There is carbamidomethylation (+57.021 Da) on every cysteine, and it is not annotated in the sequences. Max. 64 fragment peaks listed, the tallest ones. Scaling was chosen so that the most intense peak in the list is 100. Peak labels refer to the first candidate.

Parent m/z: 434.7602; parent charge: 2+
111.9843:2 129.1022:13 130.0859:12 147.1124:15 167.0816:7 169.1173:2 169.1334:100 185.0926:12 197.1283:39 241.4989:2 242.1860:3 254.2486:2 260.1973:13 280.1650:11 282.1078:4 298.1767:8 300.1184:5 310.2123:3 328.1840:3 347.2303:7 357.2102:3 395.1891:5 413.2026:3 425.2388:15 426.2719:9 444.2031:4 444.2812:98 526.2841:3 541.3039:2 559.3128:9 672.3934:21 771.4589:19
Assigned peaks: 147.1124 y1, 260.1973 y2, 347.2303 y3, 444.2812 y4, 559.3128 y5, 672.3934 y6, 771.4589 y7, 197.1283 b2, 310.2123 b3, 425.2388 b4, 129.1022 y1-H2O, 130.0859 y1-NH3, 242.1860 y2-H2O, 426.2719 y4-H2O, 541.3039 y5-H2O, 328.1840 y6-NH3^2+, 169.1334 a2, 167.0816 int(PS-H2O), 185.0926 int(PS), 280.1650 int(PSL-H2O), 282.1078 int(DPS-H2O), 298.1767 int(PSL), 300.1184 int(DPS), 413.2026 int(IDPS)
Proposed peptide: PVIDPSLK
Confidence: firm, 99%
Calculated mass: 867.5066 Da
Precursor error: -0.8 ppm
Intensity explained: 95%
Cleavages seen: 7 of 7
From protein: Delta-aminolevulinic acid dehydratase (hemB, Q1LI68)
Observed mass: 867.506 Da
Order taken from the database: none

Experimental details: Sample origin: Cupriavidus metallidurans CH34. The sample: medium: Tris-buffered mineral salt medium with sodium gluconate. Proteolysis: trypsin. Recorded with HCD fragmentation (instrument: Orbitrap Exploris 480).